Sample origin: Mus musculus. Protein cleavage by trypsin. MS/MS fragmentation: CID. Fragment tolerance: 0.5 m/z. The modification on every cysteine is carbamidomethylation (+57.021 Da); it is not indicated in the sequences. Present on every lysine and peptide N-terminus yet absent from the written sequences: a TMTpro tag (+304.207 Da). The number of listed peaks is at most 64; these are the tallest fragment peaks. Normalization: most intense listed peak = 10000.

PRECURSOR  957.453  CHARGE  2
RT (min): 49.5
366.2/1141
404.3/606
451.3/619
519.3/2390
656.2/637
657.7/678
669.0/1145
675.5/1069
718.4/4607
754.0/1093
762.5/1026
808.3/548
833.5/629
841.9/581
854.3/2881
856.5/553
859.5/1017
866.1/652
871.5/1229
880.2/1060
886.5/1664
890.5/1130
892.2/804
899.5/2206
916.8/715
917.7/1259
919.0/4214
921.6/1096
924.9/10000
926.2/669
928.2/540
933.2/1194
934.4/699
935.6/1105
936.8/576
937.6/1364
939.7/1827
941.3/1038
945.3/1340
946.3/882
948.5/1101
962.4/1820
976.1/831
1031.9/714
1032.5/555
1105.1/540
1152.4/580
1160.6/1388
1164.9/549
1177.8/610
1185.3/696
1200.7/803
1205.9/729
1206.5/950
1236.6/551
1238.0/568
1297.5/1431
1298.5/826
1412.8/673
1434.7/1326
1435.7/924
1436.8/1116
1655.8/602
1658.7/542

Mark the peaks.
1152.4 y9, 404.3 b1, 519.3 b2, 675.5 b4, 762.5 b5, 833.5 b6, 962.4 b7, 1160.6 b9, 656.2 y5-H3PO4, 854.3 y7-H3PO4, 1297.5 y12-H3PO4, 1412.8 y13-H3PO4, 948.5 prec-H2O^2, 1298.5 y12-H3PO4 13C

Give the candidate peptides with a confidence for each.
VDGVSAEPTPES(ph)WR
Confidence: 0.95

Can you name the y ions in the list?
y9.